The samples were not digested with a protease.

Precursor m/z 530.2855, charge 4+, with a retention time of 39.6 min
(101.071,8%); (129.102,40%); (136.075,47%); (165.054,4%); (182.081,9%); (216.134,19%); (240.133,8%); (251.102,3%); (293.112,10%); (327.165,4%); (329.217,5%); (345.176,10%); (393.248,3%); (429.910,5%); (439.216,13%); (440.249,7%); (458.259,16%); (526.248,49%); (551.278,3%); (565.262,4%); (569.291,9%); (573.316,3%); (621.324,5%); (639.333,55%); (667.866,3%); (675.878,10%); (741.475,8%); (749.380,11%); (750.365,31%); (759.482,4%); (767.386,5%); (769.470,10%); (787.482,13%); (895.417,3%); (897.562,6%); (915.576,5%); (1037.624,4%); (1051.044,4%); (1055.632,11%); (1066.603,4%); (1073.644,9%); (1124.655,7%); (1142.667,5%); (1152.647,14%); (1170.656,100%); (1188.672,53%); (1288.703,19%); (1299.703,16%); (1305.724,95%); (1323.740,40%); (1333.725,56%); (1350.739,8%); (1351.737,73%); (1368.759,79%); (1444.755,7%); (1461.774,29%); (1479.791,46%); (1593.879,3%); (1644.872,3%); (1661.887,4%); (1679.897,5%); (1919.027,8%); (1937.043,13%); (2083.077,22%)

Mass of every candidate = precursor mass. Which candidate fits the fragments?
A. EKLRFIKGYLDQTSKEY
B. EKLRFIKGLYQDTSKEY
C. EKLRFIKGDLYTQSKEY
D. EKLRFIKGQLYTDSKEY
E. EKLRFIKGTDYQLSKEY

E = EKLRFIKGTDYQLSKEY. A count of matched b and y ions gives 8 for A, 8 for B, 8 for C, 8 for D and 13 for E.

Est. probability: 0.99
Fragment annotation: 101.071 Imm-Q; 136.075 Imm-Y; 182.081 y1; 216.134 int. SK; 240.133 b2-H2O; 293.112 y2-H2O; 327.165 int. SKE-H2O; 329.217 int. LSK; 345.176 int. SKE; 439.216 y3; 458.259 int. LSKE; 526.248 y4; 621.324 y5-H2O; 639.333 y5; 749.380 y6-H2O; 750.365 y6-NH3; 759.482 a6; 767.386 y6; 769.470 b6-H2O; 787.482 b6; 897.562 b7-H2O; 915.576 b7; 1055.632 b9-H2O; 1073.644 b9; 1170.656 b10-H2O; 1188.672 b10; 1323.740 a11; 1333.725 b11-H2O; 1351.737 b11; 1461.774 b12-H2O; 1479.791 b12; 1661.887 b14-H2O; 1679.897 b14; 1919.027 b16-H2O; 1937.043 b16